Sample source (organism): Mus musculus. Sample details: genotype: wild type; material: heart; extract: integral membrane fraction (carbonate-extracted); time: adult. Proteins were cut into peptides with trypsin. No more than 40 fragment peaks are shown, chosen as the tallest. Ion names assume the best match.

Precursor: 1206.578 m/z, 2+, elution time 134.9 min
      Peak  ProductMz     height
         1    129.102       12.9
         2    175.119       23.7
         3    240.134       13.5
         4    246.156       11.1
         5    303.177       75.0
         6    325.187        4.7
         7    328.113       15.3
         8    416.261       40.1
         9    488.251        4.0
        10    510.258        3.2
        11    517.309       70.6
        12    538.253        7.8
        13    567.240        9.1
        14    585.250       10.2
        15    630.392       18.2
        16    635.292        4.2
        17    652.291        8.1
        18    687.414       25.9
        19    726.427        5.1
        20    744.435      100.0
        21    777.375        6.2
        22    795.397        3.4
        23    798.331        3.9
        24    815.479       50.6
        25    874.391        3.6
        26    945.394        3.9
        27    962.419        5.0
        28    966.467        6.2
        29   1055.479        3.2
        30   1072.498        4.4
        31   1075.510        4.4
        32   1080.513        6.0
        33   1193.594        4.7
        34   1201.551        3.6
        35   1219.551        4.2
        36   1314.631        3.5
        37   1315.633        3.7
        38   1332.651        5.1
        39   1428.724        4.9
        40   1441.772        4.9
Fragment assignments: 175.119 [y1]; 246.156 [y2]; 303.177 [y3]; 416.261 [y4]; 517.309 [y5]; 630.392 [y6]; 687.414 [y7]; 744.435 [y8]; 815.479 [y9]; 966.467 [y10]; 1080.513 [y12]; 1193.594 [y13]; 585.250 [b5]; 1072.498 [b9]; 1219.551 [b10]; 1332.651 [b11]; 726.427 [y8-H2O]; 240.134 [b2-H2O]; 567.240 [b5-H2O]; 777.375 [b7-H2O]; 1201.551 [b10-H2O]; 1314.631 [b11-H2O]; 325.187 [int. PLN]; 328.113 [int. PDD]; 488.251 [int. PLNY]; 538.253 [int. PDDPL]; 652.291 [int. PDDPLN]; 1315.633 [b11-H2O 13C]
ID: EKPDDPLNYFIGGC[+47.9847]AGGLTLGAR
Probability correct: 0.90
Close rivals: none in contention
Monoisotopic mass: 2411.1427 Da; Intensity explained: 90%; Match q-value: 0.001; Protein's organism: Mus musculus; Observed mass: 2411.141 Da